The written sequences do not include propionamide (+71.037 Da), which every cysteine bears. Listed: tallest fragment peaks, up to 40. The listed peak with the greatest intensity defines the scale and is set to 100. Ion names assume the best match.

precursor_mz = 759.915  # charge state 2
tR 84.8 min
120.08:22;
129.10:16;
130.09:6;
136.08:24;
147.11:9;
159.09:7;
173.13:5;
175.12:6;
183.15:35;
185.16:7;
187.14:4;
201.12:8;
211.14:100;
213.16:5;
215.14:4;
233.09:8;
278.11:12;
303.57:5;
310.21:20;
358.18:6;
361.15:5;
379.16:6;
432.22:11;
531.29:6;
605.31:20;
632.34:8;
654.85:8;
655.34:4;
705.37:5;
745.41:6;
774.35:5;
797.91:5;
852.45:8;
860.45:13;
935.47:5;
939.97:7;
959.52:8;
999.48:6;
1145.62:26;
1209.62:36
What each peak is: 147.11 -> y1 +K | 852.45 -> y8 | 999.48 -> y9 +M[Oxidation] | 1209.62 -> y11 +PL | 605.31 -> y11(2+) | 654.85 -> y12(2+) +V | 211.14 -> b2 +PL | 310.21 -> b3 +V | 129.10 -> y1-H2O | 130.09 -> y1-NH3 | 1145.62 -> y11-CH4SO | 183.15 -> a2 | 173.13 -> int. SL-CO | 185.16 -> int. LV-CO | 187.14 -> int. LT-CO | 201.12 -> int. SL | 213.16 -> int. LV | 215.14 -> int. LT | 120.08 -> Imm-F
Matches:
1) PLVPLM[Oxidation]FGSLTAEK - highly likely
Elemental formula: C70H115N15O20S
Intensity explained: 68%
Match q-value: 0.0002
Organism: Bos taurus
Neutral mass: 1517.815 Da
Specificity: one end was not made by the enzyme
Order not shown by the fragments: P1-L2, P4-L5, F7-E13

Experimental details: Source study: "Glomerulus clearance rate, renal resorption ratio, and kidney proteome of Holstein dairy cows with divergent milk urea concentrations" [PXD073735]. Sample source (organism): Bos taurus. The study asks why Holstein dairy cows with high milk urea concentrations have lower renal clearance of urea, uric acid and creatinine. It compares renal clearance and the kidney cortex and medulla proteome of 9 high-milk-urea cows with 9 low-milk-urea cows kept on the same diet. Sample conditions: strain: German Holstein; material: kidney cortex and medulla; medium: total mixed ration, 15% crude protein. Proteolysis: trypsin. Analysis was carried out on Q Exactive HF.